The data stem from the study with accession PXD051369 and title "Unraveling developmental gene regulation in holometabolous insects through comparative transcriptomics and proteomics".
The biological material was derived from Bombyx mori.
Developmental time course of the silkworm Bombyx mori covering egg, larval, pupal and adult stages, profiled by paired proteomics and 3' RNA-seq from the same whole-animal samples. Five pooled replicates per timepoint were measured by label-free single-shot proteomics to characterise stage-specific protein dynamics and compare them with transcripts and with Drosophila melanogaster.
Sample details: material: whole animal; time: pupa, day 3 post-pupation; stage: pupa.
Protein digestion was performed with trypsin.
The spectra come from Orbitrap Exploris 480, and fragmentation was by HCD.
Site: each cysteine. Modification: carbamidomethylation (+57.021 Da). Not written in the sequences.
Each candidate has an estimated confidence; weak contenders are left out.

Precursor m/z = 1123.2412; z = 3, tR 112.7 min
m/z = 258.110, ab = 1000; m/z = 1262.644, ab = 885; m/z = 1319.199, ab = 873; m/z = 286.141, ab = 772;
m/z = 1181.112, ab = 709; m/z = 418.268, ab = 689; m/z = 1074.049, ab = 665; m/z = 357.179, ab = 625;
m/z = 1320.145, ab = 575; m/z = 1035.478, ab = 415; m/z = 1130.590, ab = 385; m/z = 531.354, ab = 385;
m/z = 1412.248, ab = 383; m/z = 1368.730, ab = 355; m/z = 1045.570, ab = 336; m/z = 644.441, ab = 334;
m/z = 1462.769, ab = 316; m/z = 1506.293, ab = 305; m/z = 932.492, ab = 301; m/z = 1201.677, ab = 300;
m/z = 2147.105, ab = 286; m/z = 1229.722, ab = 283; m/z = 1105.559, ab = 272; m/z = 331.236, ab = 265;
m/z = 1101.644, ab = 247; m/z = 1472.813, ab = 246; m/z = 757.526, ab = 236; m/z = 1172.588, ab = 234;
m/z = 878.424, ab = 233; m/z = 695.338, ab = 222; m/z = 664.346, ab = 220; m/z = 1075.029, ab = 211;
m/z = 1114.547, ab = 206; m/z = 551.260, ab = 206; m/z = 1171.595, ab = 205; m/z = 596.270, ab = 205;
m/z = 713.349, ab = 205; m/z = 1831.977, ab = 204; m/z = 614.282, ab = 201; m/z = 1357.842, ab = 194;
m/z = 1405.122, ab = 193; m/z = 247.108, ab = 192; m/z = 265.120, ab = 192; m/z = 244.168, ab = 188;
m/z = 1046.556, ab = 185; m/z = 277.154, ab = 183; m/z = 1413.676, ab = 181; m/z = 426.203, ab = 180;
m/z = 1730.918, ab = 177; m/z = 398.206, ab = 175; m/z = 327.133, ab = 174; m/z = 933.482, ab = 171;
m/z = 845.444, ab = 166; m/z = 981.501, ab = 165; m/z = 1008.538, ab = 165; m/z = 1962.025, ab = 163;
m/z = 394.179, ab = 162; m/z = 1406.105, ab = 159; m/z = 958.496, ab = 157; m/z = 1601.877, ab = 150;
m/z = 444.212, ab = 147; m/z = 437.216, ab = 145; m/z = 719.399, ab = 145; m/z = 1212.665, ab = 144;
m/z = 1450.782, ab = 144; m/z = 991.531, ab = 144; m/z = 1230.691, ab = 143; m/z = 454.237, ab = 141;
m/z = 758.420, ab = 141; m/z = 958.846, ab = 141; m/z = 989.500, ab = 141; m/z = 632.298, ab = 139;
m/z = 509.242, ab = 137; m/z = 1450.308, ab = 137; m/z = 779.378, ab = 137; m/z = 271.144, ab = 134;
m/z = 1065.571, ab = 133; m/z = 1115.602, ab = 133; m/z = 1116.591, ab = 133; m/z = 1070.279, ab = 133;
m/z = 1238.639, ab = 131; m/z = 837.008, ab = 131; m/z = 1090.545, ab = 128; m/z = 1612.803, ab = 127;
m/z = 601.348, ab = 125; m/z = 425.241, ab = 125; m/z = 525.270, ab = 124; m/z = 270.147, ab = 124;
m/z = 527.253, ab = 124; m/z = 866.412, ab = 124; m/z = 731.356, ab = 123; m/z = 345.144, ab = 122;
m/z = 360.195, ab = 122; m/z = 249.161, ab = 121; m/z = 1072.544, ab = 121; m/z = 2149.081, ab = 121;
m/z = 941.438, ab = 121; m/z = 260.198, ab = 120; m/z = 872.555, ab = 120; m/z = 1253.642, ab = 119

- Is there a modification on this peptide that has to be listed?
  None.

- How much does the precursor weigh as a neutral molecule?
  Neutral mass = 3 × (m/z − 1.00728) = 3366.702 Da.

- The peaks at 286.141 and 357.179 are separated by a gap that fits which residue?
  The peaks are 71.038 apart, matching alanine (A) with residue mass 71.037.

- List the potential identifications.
  VGEASTSVLYTIGEETEEDKQTQDILLSLAK (very strong, 98%)

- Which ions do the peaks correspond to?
  int YT-H2O	247.108
int LY-CO	249.161
int GEA	258.110
int YT	265.120
int LY	277.154
b3+	286.141
int TQD-H2O	327.133
y3+	331.236
int TQD	345.144
b4+	357.179
y4+	418.268
b5-H2O+	426.203
b5+	444.212
b6-H2O+	527.253
y5+	531.354
b7-H2O+	614.282
b7+	632.298
y6+	644.441
b8-H2O+	713.349
b8+	731.356
y7+	757.526
y8+	872.555
b10-H2O+	989.500
y19++	1074.049
b11-H2O+	1090.545
y10+	1101.644
y20++	1130.590
y21-NH3++	1172.588
y21++	1181.112
y11+	1229.722
y22-H2O++	1253.642
y22++	1262.644
y23++	1319.199
y12+	1357.842
y24++	1368.730
y25++	1412.248
y26++	1462.769
y13+	1472.813
y27++	1506.293
y14+	1601.877
y15+	1730.918
y16+	1831.977
y19+	2147.105